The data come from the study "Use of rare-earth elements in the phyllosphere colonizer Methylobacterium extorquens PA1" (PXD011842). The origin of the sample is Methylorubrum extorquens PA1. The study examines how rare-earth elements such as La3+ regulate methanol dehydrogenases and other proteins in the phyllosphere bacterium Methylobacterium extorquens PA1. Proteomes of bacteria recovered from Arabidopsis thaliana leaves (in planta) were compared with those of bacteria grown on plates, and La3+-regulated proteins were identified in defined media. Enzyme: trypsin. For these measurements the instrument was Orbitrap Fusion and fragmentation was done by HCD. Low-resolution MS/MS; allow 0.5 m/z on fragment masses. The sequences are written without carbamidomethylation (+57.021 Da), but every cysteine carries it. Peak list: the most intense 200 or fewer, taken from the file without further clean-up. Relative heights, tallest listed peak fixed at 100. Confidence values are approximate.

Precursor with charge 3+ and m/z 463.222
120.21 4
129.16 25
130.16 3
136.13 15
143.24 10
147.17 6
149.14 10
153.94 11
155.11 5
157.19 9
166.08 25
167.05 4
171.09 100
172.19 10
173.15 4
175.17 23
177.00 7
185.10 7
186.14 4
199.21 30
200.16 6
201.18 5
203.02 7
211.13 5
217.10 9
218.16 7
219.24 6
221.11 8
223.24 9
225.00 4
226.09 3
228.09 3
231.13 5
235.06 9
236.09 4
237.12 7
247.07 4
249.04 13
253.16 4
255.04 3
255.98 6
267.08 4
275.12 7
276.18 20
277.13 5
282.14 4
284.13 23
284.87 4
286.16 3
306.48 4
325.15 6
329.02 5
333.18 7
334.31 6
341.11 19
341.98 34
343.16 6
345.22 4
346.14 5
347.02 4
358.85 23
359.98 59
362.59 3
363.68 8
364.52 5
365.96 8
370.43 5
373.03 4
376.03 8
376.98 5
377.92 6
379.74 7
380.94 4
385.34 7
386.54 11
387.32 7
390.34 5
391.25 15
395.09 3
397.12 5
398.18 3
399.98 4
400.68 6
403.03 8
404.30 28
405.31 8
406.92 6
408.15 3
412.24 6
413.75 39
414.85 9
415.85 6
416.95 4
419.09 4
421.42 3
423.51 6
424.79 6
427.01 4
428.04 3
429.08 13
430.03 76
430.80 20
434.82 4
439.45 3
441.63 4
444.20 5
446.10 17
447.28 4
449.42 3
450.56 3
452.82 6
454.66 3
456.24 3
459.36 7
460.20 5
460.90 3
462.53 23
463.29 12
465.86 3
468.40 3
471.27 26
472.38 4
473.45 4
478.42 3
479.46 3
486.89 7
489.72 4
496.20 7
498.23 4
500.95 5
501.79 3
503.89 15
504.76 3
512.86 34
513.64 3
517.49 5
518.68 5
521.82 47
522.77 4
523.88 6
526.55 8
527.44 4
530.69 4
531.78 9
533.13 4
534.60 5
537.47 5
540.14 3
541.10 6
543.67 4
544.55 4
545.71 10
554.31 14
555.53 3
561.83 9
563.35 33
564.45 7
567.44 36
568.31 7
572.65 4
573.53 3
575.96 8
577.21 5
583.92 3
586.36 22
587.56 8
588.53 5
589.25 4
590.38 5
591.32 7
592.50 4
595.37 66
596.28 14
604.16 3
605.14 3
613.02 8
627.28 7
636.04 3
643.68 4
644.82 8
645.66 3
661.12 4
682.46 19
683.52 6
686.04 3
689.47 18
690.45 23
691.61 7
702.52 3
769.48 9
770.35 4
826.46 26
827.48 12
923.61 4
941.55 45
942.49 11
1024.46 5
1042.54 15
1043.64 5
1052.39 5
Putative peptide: VVM(+15.99)TDGSDYKTR (confidence 0.99)
Modifications: oxidation on M3
Elemental formula: C57H94N16O22S
Theoretical neutral mass: 1386.6449 Da
From protein: 50S ribosomal protein L31 (rpmE, A0A1S1P7M3)
Protein positions: 22-33
Protein's organism: Methylorubrum extorquens
Observed mass: 1386.644 Da
Ion assignments:
136.13,immonium Y
157.19,y(1)-H2O
171.09,a(2)
175.17,y(1)
199.21,b(2)
276.18,y(2)
341.98,y(5)^2
404.30,y(3)
405.31,y(3) isotope
413.75,y(7)^2
471.27,y(8)^2
512.86,y(9)-H2O^2
521.82,y(9)^2
567.44,y(4)
568.31,y(4) isotope
595.37,y(10)^2
644.82,y(11)^2
682.46,y(5)
683.52,y(5) isotope
769.48,y(6)
770.35,y(6) isotope
826.46,y(7)
827.48,y(7) isotope
941.55,y(8)
942.49,y(8) isotope
1042.54,y(9)
1043.64,y(9) isotope